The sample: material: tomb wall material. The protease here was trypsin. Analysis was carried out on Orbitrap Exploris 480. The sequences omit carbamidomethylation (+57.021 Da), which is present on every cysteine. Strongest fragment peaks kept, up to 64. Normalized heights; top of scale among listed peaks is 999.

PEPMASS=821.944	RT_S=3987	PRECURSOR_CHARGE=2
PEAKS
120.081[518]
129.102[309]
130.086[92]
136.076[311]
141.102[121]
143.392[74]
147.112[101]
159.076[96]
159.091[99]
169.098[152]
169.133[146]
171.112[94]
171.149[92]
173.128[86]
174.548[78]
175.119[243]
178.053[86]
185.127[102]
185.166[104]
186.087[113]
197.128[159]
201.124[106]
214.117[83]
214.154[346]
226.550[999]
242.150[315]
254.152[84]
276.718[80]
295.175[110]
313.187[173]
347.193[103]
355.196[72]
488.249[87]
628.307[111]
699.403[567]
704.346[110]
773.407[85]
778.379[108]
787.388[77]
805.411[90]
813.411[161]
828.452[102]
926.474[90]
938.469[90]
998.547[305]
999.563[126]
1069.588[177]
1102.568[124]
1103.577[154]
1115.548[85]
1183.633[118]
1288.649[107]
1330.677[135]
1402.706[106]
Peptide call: QIAFNAGLEPGVVAEK [high]
Elemental formula: C74H119N19O23
Cleavages seen: 9 of 15
Measured neutral mass: 1641.873 Da
Fragment annotation: y1 147.112; y3 347.193; y7 699.403; y8 828.452; y10 998.547; y11 1069.588; y12 1183.633; b2 242.150; b3 313.187; y1-H2O 129.102; y1-NH3 130.086; b3-H2O 295.175; b6-NH3 628.307; b9-H2O 926.474; a2 214.154; int(PGV) 254.152; imm(F) 120.081